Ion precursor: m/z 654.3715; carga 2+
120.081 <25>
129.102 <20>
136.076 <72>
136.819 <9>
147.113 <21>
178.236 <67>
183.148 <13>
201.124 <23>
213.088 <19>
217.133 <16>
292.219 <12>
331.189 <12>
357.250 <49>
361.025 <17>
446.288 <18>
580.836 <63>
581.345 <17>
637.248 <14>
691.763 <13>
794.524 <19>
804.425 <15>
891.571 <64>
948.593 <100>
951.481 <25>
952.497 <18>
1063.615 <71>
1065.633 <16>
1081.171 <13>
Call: FPDGPPLLNPIK
Confidence in the match: 0.99
Calculated mass: 1306.7285 Da
Precursor mass error: -0.1 ppm
Bonds covered: 7 of 11
Protein: RNA helicase (LOC113502214, A0A7E5WGD4)
Protein positions: 758-769
Precursor neutral mass: 1306.728 Da
Order not shown by the fragments: P6-N9, P10-I11
Ions assigned:
120.081 <25> immonium F
129.102 <20> y1-18
136.076 <72> none
136.819 <9> none
147.113 <21> y1
178.236 <67> none
183.148 <13> none
201.124 <23> none
213.088 <19> int(PD)
217.133 <16> a2
292.219 <12> none
331.189 <12> none
357.250 <49> y3
361.025 <17> none
446.288 <18> y8^2
580.836 <63> y11^2
581.345 <17> none
637.248 <14> none
691.763 <13> none
794.524 <19> y7
804.425 <15> none
891.571 <64> y8
948.593 <100> y9
951.481 <25> b9
952.497 <18> none
1063.615 <71> y10
1065.633 <16> none
1081.171 <13> none

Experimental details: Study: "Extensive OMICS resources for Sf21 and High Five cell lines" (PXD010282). Species listed for the study: Spodoptera frugiperda and Trichoplusia ni. Recorded for this sample: strain: High Five; material: cells; extract: tryptic peptides, high pH reversed-phase prefractionated; method: MaxQuant Andromeda peak list, HCD FTMS. The enzyme used for digestion was trypsin. The peak lists were processed by MaxQuant, which moves fragments of known charge to their 1+ m/z.